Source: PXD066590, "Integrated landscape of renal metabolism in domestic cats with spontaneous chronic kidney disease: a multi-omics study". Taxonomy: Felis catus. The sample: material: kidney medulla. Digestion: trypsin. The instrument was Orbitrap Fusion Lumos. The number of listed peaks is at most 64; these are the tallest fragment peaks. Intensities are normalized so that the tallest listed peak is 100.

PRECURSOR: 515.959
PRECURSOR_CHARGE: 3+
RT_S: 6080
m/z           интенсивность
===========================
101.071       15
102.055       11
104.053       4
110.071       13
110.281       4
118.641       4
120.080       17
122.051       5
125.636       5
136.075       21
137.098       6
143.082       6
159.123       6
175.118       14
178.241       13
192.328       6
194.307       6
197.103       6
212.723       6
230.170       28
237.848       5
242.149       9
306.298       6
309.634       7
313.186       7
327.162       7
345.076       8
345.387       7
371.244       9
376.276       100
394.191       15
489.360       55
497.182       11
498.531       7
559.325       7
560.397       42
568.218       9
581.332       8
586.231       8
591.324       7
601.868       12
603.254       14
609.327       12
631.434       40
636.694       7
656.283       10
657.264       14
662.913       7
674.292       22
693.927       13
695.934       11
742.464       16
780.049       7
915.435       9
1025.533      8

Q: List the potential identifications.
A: QGNMTAALQAALK(tmt) (prob. 0.99)

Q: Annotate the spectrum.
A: 376.276 -> y1 +K(tmt), 489.360 -> y2 +L, 560.397 -> y3 +A, 631.434 -> y4 +A, 603.254 -> b6, 674.292 -> b7 +A, 915.435 -> b9 +LQ, 742.464 -> y5-NH3, 586.231 -> b6-NH3, 656.283 -> b7-H2O, 657.264 -> b7-NH3, 101.071 -> a1, 143.082 -> int. AA, 242.149 -> int. LQ, 313.186 -> int. ALQ, 104.053 -> imm. M, 230.170 -> whole tag

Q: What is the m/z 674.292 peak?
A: The ion at m/z 674.292 is b7, corresponding to the first 7 residues (QGNMTAA), charge 1+.